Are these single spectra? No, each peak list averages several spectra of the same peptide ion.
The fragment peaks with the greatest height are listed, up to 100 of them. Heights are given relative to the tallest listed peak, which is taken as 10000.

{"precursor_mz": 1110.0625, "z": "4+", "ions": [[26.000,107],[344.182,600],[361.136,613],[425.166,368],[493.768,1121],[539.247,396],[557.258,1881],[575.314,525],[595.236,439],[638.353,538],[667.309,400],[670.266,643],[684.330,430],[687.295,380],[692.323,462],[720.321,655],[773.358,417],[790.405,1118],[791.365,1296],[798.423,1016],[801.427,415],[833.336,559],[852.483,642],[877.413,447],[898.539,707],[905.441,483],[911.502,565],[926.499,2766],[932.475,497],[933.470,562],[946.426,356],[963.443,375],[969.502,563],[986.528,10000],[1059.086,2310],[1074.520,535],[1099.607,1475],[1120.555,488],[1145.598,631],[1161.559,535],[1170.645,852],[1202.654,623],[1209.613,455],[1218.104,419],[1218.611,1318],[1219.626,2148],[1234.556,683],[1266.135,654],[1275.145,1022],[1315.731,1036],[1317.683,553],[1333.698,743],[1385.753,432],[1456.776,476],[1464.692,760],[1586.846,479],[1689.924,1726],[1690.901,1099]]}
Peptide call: QVSGDEAYLEAAPLAELHAPAGMILPVTSGDYAIPVTNGSGAVGK, 75%; QVSGDEAYLEAAPLAELHAPAGMILPVTSGN[+0.9840]YAIPVTNGSGAVGK, 15%
Peak annotations for the leading candidate: 575.314: y7, 790.405: y9, 986.528: y11, 493.768: y11^2, 1099.607: y12, 1170.645: y13, 1333.698: y14, 1317.683: y40^3, 687.295: b7, 963.443: b9, 1234.556: b12, 1161.559: b23^2, 1218.104: b24^2, 969.502: y11-17, 670.266: b7-17, 833.336: b8-17, 946.426: b9-17, 1266.135: b25-17^2, 361.136: internal-TSGD, 557.258: internal-PVTSGD

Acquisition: The sample originates from Escherichia coli. The data were collected using HCD fragmentation.